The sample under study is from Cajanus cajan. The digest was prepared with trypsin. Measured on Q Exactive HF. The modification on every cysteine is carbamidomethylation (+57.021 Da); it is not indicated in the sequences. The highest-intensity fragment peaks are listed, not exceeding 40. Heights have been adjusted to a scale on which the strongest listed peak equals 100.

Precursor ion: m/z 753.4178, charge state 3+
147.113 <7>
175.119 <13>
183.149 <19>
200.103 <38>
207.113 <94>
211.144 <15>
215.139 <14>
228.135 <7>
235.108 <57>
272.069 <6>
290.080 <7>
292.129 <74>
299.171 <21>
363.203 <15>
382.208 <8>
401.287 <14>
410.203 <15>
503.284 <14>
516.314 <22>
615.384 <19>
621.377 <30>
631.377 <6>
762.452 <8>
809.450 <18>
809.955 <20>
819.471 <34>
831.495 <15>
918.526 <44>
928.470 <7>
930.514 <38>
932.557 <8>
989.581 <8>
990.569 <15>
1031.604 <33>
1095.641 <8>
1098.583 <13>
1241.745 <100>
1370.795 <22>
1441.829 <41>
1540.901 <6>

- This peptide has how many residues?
  It contains 22 residues.

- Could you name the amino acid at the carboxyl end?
  Lysine [K].

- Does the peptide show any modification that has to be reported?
  Negative.

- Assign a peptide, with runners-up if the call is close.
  {"SFGVGAAQVAEPILSSLKDQLK": "high, 99%"}

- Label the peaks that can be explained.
  147.113 -> y1; 183.149 -> internal PI-CO; 200.103 -> internal AQ; 207.113 -> a2; 211.144 -> internal PI; 228.135 -> internal QV; 235.108 -> b2; 292.129 -> b3; 299.171 -> internal AQV; 503.284 -> y4; 516.314 -> y9++; 621.377 -> y11++; 631.377 -> y5; 831.495 -> y7; 918.526 -> y8; 1031.604 -> y9; 1241.745 -> y11; 1370.795 -> y12; 1441.829 -> y13; 1540.901 -> y14

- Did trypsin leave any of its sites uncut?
  Total missed: 1 (after K18).

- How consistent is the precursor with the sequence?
  Theoretical m/z 753.4179; mass error -0.1 ppm.

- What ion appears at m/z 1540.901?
  mz=1540.901; ion=y14; description=the last 14 residues (VAEPILSSLKDQLK), charge 1+

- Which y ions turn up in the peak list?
  y1, y4, y5, y7, y8, y9, y11, y12, y13 and y14.